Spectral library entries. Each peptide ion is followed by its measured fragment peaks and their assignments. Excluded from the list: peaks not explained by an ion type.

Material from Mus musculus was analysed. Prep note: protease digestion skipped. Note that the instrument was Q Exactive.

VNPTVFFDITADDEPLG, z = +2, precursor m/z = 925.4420
120.081 ... 36 "imm(F)"
189.124 ... 11 "y2"
214.118 ... 16 "b2"
280.166 ... 25 "PTV-H2O internal"
286.176 ... 100 "y3"
298.175 ... 10 "PTV internal"
394.208 ... 40 "b4-H2O"
410.171 ... 9 "FFD internal"
412.219 ... 7 "b4"
493.277 ... 33 "b5-H2O"
495.261 ... 4 "TVFF internal"
511.287 ... 10 "b5"
641.328 ... 3 "b6-NH3"
658.349 ... 3 "b6"
707.334 ... 11 "PTVFFD internal"
805.417 ... 3 "b7"
817.351 ... 4 "y8"
1015.511 ... 3 "b9-H2O"
Estimated probability: 0.90

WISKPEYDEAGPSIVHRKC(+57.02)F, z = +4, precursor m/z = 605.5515
102.056 ... 12 "imm(E)"
110.072 ... 13 "imm(H)"
120.081 ... 20 "imm(F)"
133.043 ... 5 "imm(C(cam))"
136.076 ... 33 "imm(Y)"
159.091 ... 18 "imm(W)"
185.165 ... 17 "IV-CO internal"
198.124 ... 4 "SK-H2O internal"
199.108 ... 7 "PE-CO internal"
213.160 ... 6 "IV internal"
216.134 ... 11 "SK internal"
226.119 ... 7 "AGP internal"
227.102 ... 9 "PE internal"
272.176 ... 22 "a2"
600.819 ... 9 "y10++"
610.309 ... 4 "y4"
678.348 ... 8 "y17+++"
747.369 ... 10 "y5"
846.441 ... 12 "y6"
904.438 ... 5 "y15++"
1143.610 ... 13 "y9"
1400.705 ... 8 "y12"
1515.721 ... 11 "y13"
1678.799 ... 17 "y14"
1904.887 ... 100 "y16"
2120.031 ... 13 "y18"
2233.116 ... 33 "y19"
Estimated probability: 0.99